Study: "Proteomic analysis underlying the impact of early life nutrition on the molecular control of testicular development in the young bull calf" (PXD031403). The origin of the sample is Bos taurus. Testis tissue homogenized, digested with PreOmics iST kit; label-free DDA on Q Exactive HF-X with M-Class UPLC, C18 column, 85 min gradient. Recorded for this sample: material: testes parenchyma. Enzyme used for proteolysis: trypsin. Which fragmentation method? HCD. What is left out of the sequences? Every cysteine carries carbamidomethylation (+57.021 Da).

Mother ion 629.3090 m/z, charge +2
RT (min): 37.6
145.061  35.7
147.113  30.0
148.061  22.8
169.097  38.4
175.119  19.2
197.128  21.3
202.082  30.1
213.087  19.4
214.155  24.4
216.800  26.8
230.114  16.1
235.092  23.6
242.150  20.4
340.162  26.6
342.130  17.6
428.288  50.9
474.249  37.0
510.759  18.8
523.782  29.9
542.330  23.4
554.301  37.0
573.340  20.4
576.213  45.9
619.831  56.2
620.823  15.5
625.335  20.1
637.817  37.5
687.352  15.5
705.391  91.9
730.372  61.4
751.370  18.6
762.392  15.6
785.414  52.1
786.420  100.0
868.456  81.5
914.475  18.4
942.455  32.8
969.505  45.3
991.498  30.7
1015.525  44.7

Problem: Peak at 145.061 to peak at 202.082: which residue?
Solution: The residue matching the gap of 57.021 is glycine (G), residue mass 57.021.

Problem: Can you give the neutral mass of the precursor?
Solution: 1256.603 Da, which is the difference m/z − 1.00728 multiplied by 2.

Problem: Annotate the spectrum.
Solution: y1 (147.113) | y4 (428.288) | y5 (542.330) | y6 (705.391) | y7 (868.456) | y8 (969.505) | b2 (145.061) | b3 (202.082)

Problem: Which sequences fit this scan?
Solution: SGGSTYYNPALK - 0.99

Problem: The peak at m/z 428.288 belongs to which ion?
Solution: The peak at m/z 428.288 comes from y4, that is, the last 4 residues (PALK), charge 1+.

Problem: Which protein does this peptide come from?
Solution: Ig-like domain-containing protein (A0ABI0NJN8), residues 53 to 64.